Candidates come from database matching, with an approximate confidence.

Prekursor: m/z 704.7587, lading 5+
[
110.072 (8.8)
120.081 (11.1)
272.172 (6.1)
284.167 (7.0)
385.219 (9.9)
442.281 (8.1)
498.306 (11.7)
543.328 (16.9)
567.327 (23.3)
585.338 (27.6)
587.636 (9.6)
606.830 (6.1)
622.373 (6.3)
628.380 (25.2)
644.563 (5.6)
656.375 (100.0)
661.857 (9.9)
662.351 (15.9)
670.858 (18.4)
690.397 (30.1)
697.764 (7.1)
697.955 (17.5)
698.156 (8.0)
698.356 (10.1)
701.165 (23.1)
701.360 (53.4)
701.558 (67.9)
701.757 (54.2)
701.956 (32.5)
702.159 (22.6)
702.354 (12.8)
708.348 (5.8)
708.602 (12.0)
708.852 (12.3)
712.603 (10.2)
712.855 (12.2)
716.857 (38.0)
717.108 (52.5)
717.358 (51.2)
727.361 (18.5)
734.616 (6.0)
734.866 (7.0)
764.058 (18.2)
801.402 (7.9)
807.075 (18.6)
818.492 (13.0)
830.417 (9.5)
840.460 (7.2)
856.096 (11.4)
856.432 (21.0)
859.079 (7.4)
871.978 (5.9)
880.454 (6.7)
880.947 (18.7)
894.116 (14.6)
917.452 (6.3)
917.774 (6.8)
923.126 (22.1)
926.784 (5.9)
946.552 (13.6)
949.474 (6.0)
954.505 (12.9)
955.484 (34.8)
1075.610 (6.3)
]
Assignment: RVEISAPSNFEHRVHTGFDQHEQKFTGLPR
Chance of being right: 99%
Mods: none
Calculated mass: 3518.7556 Da
Precursor error: +0.4 ppm
Explained intensity: 71%
Backbone bonds with an ion: 21 of 29
Protein: Serine/threonine-protein kinase PAK 4 (PAK4, O96013)
Residues: 8-37
Protein's organism: Homo sapiens
Stretches of unproven order: R1-E3, H12-V14, G17-D19, G27-L28, P29-R30
Assigned peaks:
[
110.072 (8.8) [H immonium]
120.081 (11.1) [F immonium]
272.172 (6.1) [y2]
284.167 (7.0) [b5-H2O(2+)]
385.219 (9.9) [b3]
442.281 (8.1) [y4]
498.306 (11.7) [b4]
543.328 (16.9) [y5]
567.327 (23.3) [b5-H2O]
585.338 (27.6) [b5]
587.636 (9.6) [y15(3+)]
606.830 (6.1) [y10(2+)]
622.373 (6.3) [none]
628.380 (25.2) [a6]
644.563 (5.6) [none]
656.375 (100.0) [b6]
661.857 (9.9) [y11-H2O(2+)]
662.351 (15.9) [y11-NH3(2+)]
670.858 (18.4) [y11(2+)]
690.397 (30.1) [y6]
697.764 (7.1) [none]
697.955 (17.5) [none]
698.156 (8.0) [none]
698.356 (10.1) [none]
701.165 (23.1) [p-H2O(5+)]
701.360 (53.4) [p-NH3(5+)]
701.558 (67.9) [p-NH3(5+) isotope]
701.757 (54.2) [p-NH3(5+) 2nd isotope]
701.956 (32.5) [p-NH3(5+) 3rd isotope]
702.159 (22.6) [none]
702.354 (12.8) [none]
708.348 (5.8) [none]
708.602 (12.0) [none]
708.852 (12.3) [none]
712.603 (10.2) [none]
712.855 (12.2) [none]
716.857 (38.0) [none]
717.108 (52.5) [none]
717.358 (51.2) [none]
727.361 (18.5) [b19(3+)]
734.616 (6.0) [none]
734.866 (7.0) [none]
764.058 (18.2) [y19(3+)]
801.402 (7.9) [none]
807.075 (18.6) [y20(3+)]
818.492 (13.0) [y7]
830.417 (9.5) [y14(2+)]
840.460 (7.2) [b8]
856.096 (11.4) [y21(3+)]
856.432 (21.0) [y21(3+) isotope]
859.079 (7.4) [none]
871.978 (5.9) [none]
880.454 (6.7) [b15(2+)]
880.947 (18.7) [y15(2+)]
894.116 (14.6) [y22(3+)]
917.452 (6.3) [none]
917.774 (6.8) [none]
923.126 (22.1) [y23(3+)]
926.784 (5.9) [none]
946.552 (13.6) [y8]
949.474 (6.0) [y16(2+)]
954.505 (12.9) [b9]
955.484 (34.8) [y24(3+)]
1075.610 (6.3) [y9]
]

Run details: The sample was obtained from Homo sapiens. For digestion, trypsin was used. Tandem mass spectra were obtained by HCD.